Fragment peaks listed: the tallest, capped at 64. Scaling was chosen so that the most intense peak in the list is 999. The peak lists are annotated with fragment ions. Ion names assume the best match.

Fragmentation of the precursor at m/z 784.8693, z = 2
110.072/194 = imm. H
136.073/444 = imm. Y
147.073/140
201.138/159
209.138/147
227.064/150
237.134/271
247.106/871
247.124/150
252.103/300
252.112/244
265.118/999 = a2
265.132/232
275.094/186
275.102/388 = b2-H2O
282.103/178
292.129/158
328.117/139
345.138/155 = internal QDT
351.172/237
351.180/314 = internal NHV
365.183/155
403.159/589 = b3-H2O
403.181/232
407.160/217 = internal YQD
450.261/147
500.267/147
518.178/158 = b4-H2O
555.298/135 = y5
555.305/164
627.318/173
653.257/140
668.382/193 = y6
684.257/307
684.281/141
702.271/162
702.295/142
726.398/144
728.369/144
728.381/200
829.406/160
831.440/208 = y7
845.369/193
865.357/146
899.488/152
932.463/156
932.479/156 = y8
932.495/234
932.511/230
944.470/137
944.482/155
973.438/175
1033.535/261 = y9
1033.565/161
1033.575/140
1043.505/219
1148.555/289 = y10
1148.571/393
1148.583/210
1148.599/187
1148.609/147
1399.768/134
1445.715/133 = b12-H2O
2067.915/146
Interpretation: EYQDTTYINHVVS
ID confidence: confident
Alternatives: none
Formula: C69H101N17O25; Calculated mass: 1567.7155 Da; Bond coverage: 6 of 12; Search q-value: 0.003; Species: Homo sapiens

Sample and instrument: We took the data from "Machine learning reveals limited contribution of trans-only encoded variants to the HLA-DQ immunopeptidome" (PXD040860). The origin of the sample is Homo sapiens. Recorded for this sample: run type: fraction series; strain: IHW09060; material: HLA-homozygous B lymphoblastoid cells; medium: RPMI with 15% fetal bovine serum and sodium pyruvate; extract: HLA-DQ-bound peptides (SPVL3 antibody affinity eluate); fraction: RP-HPLC fraction 19. Enzyme: none (no digestion step). The instrument was TripleTOF 5600.